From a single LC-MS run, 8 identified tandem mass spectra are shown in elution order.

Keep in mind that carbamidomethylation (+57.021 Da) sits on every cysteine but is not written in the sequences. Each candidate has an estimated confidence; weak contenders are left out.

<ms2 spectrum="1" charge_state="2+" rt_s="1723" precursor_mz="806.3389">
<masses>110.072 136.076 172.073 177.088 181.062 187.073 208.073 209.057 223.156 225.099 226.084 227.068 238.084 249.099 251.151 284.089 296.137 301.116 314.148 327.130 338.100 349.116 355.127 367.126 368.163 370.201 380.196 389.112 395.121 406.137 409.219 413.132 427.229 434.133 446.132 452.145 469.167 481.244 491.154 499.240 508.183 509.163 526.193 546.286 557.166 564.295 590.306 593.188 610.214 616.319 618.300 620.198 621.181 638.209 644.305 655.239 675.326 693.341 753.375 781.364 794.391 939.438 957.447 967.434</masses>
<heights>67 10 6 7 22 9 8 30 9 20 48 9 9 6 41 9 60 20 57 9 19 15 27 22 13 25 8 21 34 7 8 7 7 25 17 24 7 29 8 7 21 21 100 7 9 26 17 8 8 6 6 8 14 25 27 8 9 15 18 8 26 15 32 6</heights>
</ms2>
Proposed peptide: (pyro)-QNENGEYTEHLHSA
How sure: 99%
Other contenders: none
Explained intensity: 68%
Source protein: Transcription factor CP2-like protein 1 (TFCP2L1, Q9NZI6)
Precursor neutral mass: 1610.663 Da
Ions assigned: 177.088: y2 | 314.148: y3 | 427.229: y4 | 564.295: y5 | 693.341: y6 | 794.391: y7 | 957.447: y8 | 226.084: b2 | 355.127: b3 | 469.167: b4 | 526.193: b5 | 655.239: b6 | 296.137: y3-H2O | 409.219: y4-H2O | 546.286: y5-H2O | 675.326: y6-H2O | 939.438: y8-H2O | 208.073: b2-H2O | 209.057: b2-NH3 | 338.100: b3-NH3 | 452.145: b4-NH3 | 508.183: b5-H2O | 509.163: b5-NH3 | 638.209: b6-NH3 | 327.130: a3 | 172.073: NG internal | 187.073: GE internal | 223.156: HL-CO internal | 225.099: HS internal | 251.151: HL internal | 301.116: ENG internal | 380.196: EHL internal | 481.244: TEHL internal | 110.072: H immonium | 136.076: Y immonium

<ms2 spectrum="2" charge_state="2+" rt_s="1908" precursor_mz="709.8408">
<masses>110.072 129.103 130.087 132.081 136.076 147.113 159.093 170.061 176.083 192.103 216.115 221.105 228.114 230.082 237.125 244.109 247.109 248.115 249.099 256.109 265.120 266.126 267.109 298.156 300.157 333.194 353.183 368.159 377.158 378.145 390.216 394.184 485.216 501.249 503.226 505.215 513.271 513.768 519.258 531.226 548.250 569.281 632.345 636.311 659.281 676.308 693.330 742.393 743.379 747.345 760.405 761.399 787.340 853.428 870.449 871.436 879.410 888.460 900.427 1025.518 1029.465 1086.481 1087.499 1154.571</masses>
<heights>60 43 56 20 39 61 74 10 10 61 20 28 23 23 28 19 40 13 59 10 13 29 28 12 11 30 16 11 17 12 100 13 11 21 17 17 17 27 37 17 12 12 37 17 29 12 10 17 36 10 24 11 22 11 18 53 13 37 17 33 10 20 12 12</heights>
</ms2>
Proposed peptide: YTEHQQLEGWK
How sure: 99%
Other contenders: none
Explained intensity: 74%
Source protein: Upstream-binding protein 1 (UBP1, Q9NZI7)
Precursor neutral mass: 1417.667 Da
Ions assigned: 147.113: y1 | 333.194: y2 | 390.216: y3 | 519.258: y4 | 632.345: y5 | 760.405: y6 | 888.460: y7 | 1025.518: y8 | 513.271: y8++ | 1154.571: y9 | 265.120: b2 | 531.226: b4 | 659.281: b5 | 787.340: b6 | 900.427: b7 | 1029.465: b8 | 1086.481: b9 | 129.103: y1-H2O | 130.087: y1-NH3 | 501.249: y4-H2O | 742.393: y6-H2O | 743.379: y6-NH3 | 870.449: y7-H2O | 871.436: y7-NH3 | 569.281: y9-NH3++ | 247.109: b2-H2O | 237.125: a2 | 503.226: a4 | 216.115: GW-CO internal | 244.109: GW internal | 249.099: EH-H2O internal | 266.126: HQ internal | 267.109: EH internal | 300.157: LEG internal | 368.159: TEH internal | 394.184: HQQ internal | 110.072: H immonium | 136.076: Y immonium | 159.093: W immonium

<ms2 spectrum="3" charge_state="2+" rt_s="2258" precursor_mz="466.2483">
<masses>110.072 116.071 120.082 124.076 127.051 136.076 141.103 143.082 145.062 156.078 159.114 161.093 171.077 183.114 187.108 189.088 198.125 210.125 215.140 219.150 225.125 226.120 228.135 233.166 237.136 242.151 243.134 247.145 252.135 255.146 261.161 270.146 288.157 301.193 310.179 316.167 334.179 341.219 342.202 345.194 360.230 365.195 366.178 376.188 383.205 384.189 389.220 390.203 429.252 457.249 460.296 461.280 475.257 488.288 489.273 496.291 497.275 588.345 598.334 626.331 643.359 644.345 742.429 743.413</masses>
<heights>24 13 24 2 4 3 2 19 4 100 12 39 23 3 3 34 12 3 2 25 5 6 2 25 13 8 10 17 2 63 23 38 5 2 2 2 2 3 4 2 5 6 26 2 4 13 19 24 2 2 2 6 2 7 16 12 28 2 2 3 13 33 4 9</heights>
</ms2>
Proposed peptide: TSVFIQ(deam)VH
How sure: 98%
Other contenders: none
Explained intensity: 78%
Source protein: Alpha-globin transcription factor CP2 (TFCP2, Q12800)
Precursor neutral mass: 930.482 Da
Ions assigned: 156.078: y1 | 255.146: y2 | 384.189: y3 | 497.275: y4 | 644.345: y5 | 743.413: y6 | 189.088: b2 | 288.157: b3 | 237.136: y2-H2O | 366.178: y3-H2O | 171.077: b2-H2O | 270.146: b3-H2O | 161.093: a2 | 457.249: prec-H2O++ | 159.114: SV-CO internal | 187.108: SV internal | 215.140: IQ(deam)-CO internal | 219.150: VF-CO internal | 233.166: FI-CO internal | 243.134: IQ(deam) internal | 247.145: VF internal | 261.161: FI internal | 316.167: SVF-H2O internal | 334.179: SVF internal | 342.202: IQ(deam)V internal | 360.230: VFI internal | 390.203: FIQ(deam) internal | 489.273: VFIQ(deam) internal | 110.072: H immonium | 120.082: F immonium

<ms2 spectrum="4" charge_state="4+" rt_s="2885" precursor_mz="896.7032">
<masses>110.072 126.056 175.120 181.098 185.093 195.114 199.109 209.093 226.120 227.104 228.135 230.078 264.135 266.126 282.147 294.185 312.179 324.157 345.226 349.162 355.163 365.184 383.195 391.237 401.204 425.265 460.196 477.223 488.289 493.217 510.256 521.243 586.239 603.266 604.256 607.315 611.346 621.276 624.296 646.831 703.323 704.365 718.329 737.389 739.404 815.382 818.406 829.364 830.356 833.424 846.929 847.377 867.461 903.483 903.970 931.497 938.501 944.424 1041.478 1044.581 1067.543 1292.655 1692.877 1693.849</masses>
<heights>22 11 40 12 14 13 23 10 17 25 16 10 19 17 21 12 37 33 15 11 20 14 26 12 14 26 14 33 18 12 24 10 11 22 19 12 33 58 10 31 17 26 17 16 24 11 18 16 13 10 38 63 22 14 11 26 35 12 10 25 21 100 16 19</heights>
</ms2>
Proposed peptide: GSPNHQPEPPPPVTDNLLPTTTPQEAQQWLHR with an M+1 precursor
How sure: 90%
Other contenders: none
Explained intensity: 75%
Source protein: Alpha-globin transcription factor CP2 (TFCP2, Q12800)
Precursor neutral mass: 3582.784 Da (M+1 peak)
Ions assigned: 175.120: y1 | 312.179: y2 | 425.265: y3 | 611.346: y4 | 739.404: y5 | 867.461: y6 | 938.501: y7 | 1067.543: y8 | 1292.655: y10 | 646.831: y10++ | 846.929: y14++ | 493.217: b5 | 621.276: b6 | 718.329: b7 | 847.377: b8 | 944.424: b9 | 1041.478: b10 | 521.243: b10++ | 603.266: b6-H2O | 604.256: b6-NH3 | 829.364: b8-H2O | 181.098: PT-H2O internal | 185.093: SP internal | 195.114: PP internal | 199.109: PT internal | 209.093: PE-H2O internal | 226.120: QP internal | 227.104: PE internal | 228.135: NL internal | 230.078: DN internal | 266.126: HQ internal | 294.185: PPV internal | 324.157: PEP internal | 349.162: PNH internal | 355.163: QPE internal | 391.237: PPPV internal | 401.204: PTTT internal | 477.223: PNHQ internal | 488.289: PPPPV internal | 510.256: PPVTD internal | 607.315: PPPVTD internal | 703.323: PNHQPE internal | 110.072: H immonium

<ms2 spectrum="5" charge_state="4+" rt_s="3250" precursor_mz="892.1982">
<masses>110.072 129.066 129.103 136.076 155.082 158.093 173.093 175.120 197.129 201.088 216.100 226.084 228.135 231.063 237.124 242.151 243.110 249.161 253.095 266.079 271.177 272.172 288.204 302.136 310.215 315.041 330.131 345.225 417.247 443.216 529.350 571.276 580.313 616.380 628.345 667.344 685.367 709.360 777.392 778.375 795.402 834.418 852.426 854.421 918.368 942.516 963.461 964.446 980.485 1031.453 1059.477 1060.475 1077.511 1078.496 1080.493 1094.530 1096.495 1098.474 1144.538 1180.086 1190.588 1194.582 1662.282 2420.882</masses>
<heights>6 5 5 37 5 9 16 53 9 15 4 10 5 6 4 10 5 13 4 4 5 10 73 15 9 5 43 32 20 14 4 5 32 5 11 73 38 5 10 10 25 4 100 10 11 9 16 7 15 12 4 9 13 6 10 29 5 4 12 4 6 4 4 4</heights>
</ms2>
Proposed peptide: (pyro)-QYVLCAATSPAVKLHEETLTYLNQGQSYEIR
How sure: 90%
Other contenders: none
Explained intensity: 58%
Source protein: Transcription factor CP2-like protein 1 (TFCP2L1, Q9NZI6)
Precursor neutral mass: 3564.764 Da
Ions assigned: 175.120: y1 | 288.204: y2 | 417.247: y3 | 580.313: y4 | 667.344: y5 | 795.402: y6 | 852.426: y7 | 980.485: y8 | 1094.530: y9 | 1180.086: b21++ | 158.093: y1-NH3 | 271.177: y2-NH3 | 777.392: y6-H2O | 778.375: y6-NH3 | 834.418: y7-H2O | 963.461: y8-NH3 | 1190.588: y10-NH3 | 155.082: AT-H2O internal | 173.093: AT internal | 216.100: QS internal | 228.135: LN internal | 243.110: NQ internal | 110.072: H immonium | 136.076: Y immonium

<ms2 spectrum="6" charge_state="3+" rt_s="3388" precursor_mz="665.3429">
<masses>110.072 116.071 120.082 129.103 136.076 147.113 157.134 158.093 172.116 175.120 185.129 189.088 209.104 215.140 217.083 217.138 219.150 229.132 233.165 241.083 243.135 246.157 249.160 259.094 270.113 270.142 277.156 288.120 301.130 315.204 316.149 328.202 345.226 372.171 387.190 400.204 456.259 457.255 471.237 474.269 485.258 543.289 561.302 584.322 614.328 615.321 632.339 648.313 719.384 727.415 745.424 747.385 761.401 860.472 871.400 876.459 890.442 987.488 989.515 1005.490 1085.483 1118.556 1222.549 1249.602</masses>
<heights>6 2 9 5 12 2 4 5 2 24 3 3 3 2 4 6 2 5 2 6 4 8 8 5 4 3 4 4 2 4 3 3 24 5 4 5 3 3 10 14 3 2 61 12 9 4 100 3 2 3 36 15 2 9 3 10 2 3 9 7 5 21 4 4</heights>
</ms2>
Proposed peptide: VYHAIYLEEMIASEVAR
How sure: 99%
Other contenders: none
Explained intensity: 85%
Source protein: Upstream-binding protein 1 (UBP1, Q9NZI7)
Precursor neutral mass: 1993.007 Da
Ions assigned: 175.120: y1 | 246.157: y2 | 345.226: y3 | 474.269: y4 | 561.302: y5 | 632.339: y6 | 745.424: y7 | 876.459: y8 | 400.204: b3 | 471.237: b4 | 584.322: b5 | 747.385: b6 | 860.472: b7 | 989.515: b8 | 1118.556: b9 | 1249.602: b10 | 158.093: y1-NH3 | 229.132: y2-NH3 | 328.202: y3-NH3 | 456.259: y4-H2O | 543.289: y5-H2O | 614.328: y6-H2O | 727.415: y7-H2O | 157.134: AI-CO internal | 185.129: AI internal | 189.088: SE-CO internal | 209.104: HA internal | 215.140: LE-CO internal | 217.083: SE internal | 241.083: EE-H2O internal | 243.135: LE internal | 249.160: IY-CO internal | 259.094: EE internal | 277.156: IY internal | 288.120: ASE internal | 301.130: YH internal | 316.149: SEV internal | 372.171: YHA internal | 387.190: ASEV internal | 110.072: H immonium | 136.076: Y immonium

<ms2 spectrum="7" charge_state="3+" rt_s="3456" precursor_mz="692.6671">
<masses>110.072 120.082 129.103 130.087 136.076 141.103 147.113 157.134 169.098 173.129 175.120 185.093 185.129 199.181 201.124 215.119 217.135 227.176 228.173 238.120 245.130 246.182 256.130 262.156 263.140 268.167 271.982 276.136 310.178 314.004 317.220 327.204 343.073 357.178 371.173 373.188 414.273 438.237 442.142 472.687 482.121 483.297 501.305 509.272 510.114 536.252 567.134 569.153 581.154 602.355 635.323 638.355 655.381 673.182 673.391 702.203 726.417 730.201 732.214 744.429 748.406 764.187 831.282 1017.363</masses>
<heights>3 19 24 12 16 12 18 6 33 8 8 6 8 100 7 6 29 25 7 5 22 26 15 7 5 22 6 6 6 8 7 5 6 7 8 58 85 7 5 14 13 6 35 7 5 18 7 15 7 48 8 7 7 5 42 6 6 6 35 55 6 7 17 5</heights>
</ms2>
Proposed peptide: (carb)-EHPPFQYVMCAATSPAVK
How sure: 90%
Other contenders: none
Explained intensity: 53%
Source protein: Upstream-binding protein 1 (UBP1, Q9NZI7)
Precursor neutral mass: 2074.979 Da
Ions assigned: 147.113: y1 | 246.182: y2 | 317.220: y3 | 414.273: y4 | 501.305: y5 | 602.355: y6 | 673.391: y7 | 744.429: y8 | 129.103: y1-H2O | 130.087: y1-NH3 | 228.173: y2-H2O | 483.297: y5-H2O | 655.381: y7-H2O | 726.417: y8-H2O | 238.120: SPA-H2O internal | 256.130: SPA internal | 268.167: PAV internal | 357.178: ATSP internal | 373.188: PFQ internal | 536.252: PFQY internal | 635.323: PFQYV internal | 110.072: H immonium | 120.082: F immonium | 136.076: Y immonium

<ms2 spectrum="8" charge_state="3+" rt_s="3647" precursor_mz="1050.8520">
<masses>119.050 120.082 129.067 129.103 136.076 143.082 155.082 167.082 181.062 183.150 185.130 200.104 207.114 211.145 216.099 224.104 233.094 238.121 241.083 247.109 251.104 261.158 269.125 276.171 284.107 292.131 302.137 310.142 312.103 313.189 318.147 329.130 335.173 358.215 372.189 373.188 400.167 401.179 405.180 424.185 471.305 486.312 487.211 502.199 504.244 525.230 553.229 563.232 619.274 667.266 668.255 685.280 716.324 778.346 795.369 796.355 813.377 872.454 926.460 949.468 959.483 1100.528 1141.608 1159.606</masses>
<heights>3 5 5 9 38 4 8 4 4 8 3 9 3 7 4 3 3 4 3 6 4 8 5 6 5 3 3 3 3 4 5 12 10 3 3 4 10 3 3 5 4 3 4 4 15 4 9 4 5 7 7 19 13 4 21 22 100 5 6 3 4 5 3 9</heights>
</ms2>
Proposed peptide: AGAYSMSDVLALPIFKQEESSLPPDNENK
How sure: 90%
Other contenders: none
Explained intensity: 64%
Source protein: Alpha-globin transcription factor CP2 (TFCP2, Q12800)
Precursor neutral mass: 3149.534 Da
Ions assigned: 261.158: y2 | 504.244: y4 | 619.274: y5 | 310.142: y5++ | 716.324: y6 | 813.377: y7 | 926.460: y8 | 1100.528: y10 | 129.067: b2 | 200.104: b3 | 129.103: y1-H2O | 372.189: y3-H2O | 795.369: y7-H2O | 796.355: y7-NH3 | 563.232: b6-H2O | 183.150: LP-CO internal | 185.130: LA internal | 211.145: LP internal | 233.094: YS-H2O internal | 251.104: YS internal | 276.171: FK internal | 292.131: GAY internal | 302.137: SDV internal | 358.215: PIF internal | 424.185: PPDN internal | 486.312: PIFK internal | 553.229: PPDNE internal | 120.082: F immonium | 136.076: Y immonium

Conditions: The biological material was derived from Homo sapiens. Fragmentation was carried out by HCD.